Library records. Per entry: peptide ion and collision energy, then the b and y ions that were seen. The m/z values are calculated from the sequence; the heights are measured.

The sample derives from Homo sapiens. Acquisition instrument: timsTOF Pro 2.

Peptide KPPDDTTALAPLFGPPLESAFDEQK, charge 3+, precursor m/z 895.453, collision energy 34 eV
  (519.241,24) [y4]
  (554.288,100) [b11++]
  (630.809,60) [y11++]
  (659.320,58) [y12++]
  (684.364,80) [b13++]
  (761.401,48) [b15++]
  (824.378,69) [y7]
  (837.922,48) [y15++]
  (974.507,13) [b19++]
  (1010.515,13) [b10]
  (1260.611,30) [y11]
  (1317.632,42) [y12]
  (1424.742,79) [b14]

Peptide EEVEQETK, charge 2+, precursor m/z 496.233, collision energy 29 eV
  (259.092,26) [b2]
  (377.203,67) [y3]
  (487.203,35) [b4]
  (505.262,32) [y4]
  (615.262,15) [b5]
  (634.304,34) [y5]
  (733.373,100) [y6]
  (862.415,37) [y7]

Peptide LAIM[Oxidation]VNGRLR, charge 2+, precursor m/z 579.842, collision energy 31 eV
  (288.203,56) [y2]
  (445.248,83) [b4]
  (544.316,58) [b5]
  (615.369,56) [y5]
  (714.437,40) [y6]
  (861.472,31) [y7]
  (871.482,41) [b8]
  (974.556,100) [y8]

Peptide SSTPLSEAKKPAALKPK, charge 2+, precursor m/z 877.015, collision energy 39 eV
  (244.166,26) [y2]
  (702.330,47) [b7]
  (724.472,42) [y7]
  (773.368,33) [b8]
  (852.567,100) [y8]
  (901.463,34) [b9]
  (1029.557,12) [b10]
  (1051.699,52) [y10]
  (1180.741,83) [y11]
  (1381.769,26) [b14]

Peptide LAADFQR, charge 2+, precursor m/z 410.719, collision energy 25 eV
  (371.193,15) [b4]
  (450.246,16) [y3]
  (565.273,27) [y4]
  (636.310,73) [y5]
  (707.347,100) [y6]

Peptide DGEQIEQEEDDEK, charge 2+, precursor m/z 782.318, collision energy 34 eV
  (302.098,36) [b3]
  (391.182,30) [y3]
  (430.157,73) [b4]
  (506.209,23) [y4]
  (543.241,50) [b5]
  (635.252,23) [y5]
  (672.284,52) [b6]
  (764.294,18) [y6]
  (800.342,21) [b7]
  (892.353,41) [y7]
  (929.385,17) [b8]
  (1021.396,100) [y8]
  (1058.427,11) [b9]
  (1134.480,41) [y9]
  (1173.454,10) [b10]
  (1262.538,21) [y10]
  (1288.481,17) [b11]
  (1391.581,7) [y11]
  (1417.524,10) [b12]

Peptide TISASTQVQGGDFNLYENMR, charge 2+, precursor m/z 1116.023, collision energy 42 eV
  (302.171,44) [b3]
  (306.159,53) [y2]
  (373.208,32) [b4]
  (420.202,42) [y3]
  (460.240,39) [b5]
  (549.245,61) [y4]
  (561.288,56) [b6]
  (689.346,58) [b7]
  (712.308,100) [y5]
  (788.415,55) [b8]
  (825.392,71) [y6]
  (916.473,54) [b9]
  (939.435,53) [y7]
  (973.495,21) [b10]
  (1030.516,9) [b11]
  (1086.504,8) [y8]
  (1145.543,33) [b12]
  (1201.531,35) [y9]
  (1258.552,37) [y10]
  (1292.612,37) [b13]
  (1315.574,66) [y11]
  (1406.655,39) [b14]
  (1443.632,8) [y12]
  (1519.739,28) [b15]
  (1542.701,27) [y13]